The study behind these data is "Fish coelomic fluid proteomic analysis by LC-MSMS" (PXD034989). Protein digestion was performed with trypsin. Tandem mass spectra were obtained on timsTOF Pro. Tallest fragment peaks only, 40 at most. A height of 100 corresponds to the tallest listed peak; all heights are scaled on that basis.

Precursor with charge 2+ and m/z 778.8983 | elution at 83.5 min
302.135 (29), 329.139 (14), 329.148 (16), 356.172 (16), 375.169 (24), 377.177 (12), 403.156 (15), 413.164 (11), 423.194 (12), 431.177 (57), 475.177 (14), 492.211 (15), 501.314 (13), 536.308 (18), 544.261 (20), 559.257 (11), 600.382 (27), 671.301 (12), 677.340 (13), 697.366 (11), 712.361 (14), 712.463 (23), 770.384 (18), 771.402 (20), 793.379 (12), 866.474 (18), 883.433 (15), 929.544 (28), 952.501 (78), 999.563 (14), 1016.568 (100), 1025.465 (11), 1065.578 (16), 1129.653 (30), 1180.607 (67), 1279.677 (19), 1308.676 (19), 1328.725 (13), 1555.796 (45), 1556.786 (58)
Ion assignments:
536.308  y4
952.501  y8
1065.578  y9
1180.607  y10
1279.677  y11
697.366  y12 2+
377.177  b3
492.211  b4
475.177  b4-NH3
770.384  prec-NH3 2+
1556.786  prec
329.148  internal NVD
First choice: YNVDLSLTDFIEK [confident, 99%]
Mods: none
Elemental formula: C71H109N15O24
Monoisotopic mass: 1555.7770 Da
Cleavages seen: 6 of 12
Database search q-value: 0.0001
Measured neutral mass: 1555.782 Da
Order taken from the database: S6-D9, F10-K13